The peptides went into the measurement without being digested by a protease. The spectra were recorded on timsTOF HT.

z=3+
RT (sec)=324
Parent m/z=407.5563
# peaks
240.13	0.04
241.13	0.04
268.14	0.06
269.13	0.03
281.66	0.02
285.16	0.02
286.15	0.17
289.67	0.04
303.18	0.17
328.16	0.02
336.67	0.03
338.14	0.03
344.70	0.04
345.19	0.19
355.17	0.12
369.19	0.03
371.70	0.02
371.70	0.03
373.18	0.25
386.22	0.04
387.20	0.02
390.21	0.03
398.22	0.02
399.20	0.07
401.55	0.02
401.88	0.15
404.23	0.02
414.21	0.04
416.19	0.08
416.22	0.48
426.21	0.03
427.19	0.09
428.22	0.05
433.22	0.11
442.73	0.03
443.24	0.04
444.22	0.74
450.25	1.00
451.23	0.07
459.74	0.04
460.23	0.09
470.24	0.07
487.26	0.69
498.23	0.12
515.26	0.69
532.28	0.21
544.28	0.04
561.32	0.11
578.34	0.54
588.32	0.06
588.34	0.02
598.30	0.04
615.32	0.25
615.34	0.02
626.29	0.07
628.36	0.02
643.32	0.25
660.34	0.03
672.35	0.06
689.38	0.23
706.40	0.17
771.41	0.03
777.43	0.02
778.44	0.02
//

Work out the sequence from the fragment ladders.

Charge 3+ and m/z 407.5563 put the neutral mass of the precursor at 1219.647 Da.

Stepping through the y ions from the C-terminus, beginning from water plus a proton (19.018):
y2 303.18: +284.16 = a gap, perhaps Q + R
y3 450.25: +147.07 = F
y4 578.34: +128.09 = K
y5 706.40: +128.06 = Q
y6 777.43: +71.03 = A
Step from the final y ion to the whole peptide (MH+): 443.22 = a gap, not read here

Start at 1.007 (a proton) and follow the b series from the N-terminus:
b2 286.15: +285.14 = a gap, perhaps E + R, or V + W
b3 373.18: +87.03 = S
b4 444.22: +71.04 = A
b5 515.26: +71.04 = A
b6 643.32: +128.06 = Q
b7 771.41: +128.09 = K
What remains between the final b ion and the whole peptide (MH+, less water)? 431.23 = a gap, not read here

The steps fix <285.14>SAAQKF<284.16>, where a mass stands for residues that they leave open.

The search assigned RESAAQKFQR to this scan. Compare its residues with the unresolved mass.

285.14 Da is RE, whose residues add up to 285.144.
284.16 Da is QR, whose residues add up to 284.160.
Whole peptide: calculated 1219.642 Da, measured 1219.647.

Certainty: confident
Annotation:
450.25  y3
444.22  b4
515.26  b5
487.26  a5
578.34  y4
416.22  y7-NH3^2+
643.32  b6
615.32  a6
373.18  b3
689.38  y5-NH3
532.28  int. QKFQ
345.19  a3
706.40  y5
303.18  y2
286.15  b2
401.88  precursor-NH3^3+
498.23  b5-NH3
355.17  b3-H2O
561.32  y4-NH3
433.22  y3-NH3
427.19  b4-NH3
626.29  b6-NH3
451.23  b8-NH3^2+
268.14  b2-H2O
459.74  b8^2+
289.67  y4^2+
386.22  b7^2+
771.41  b7
426.21  b4-H2O
404.23  int. QKF
777.43  y6
401.55  precursor-H2O^3+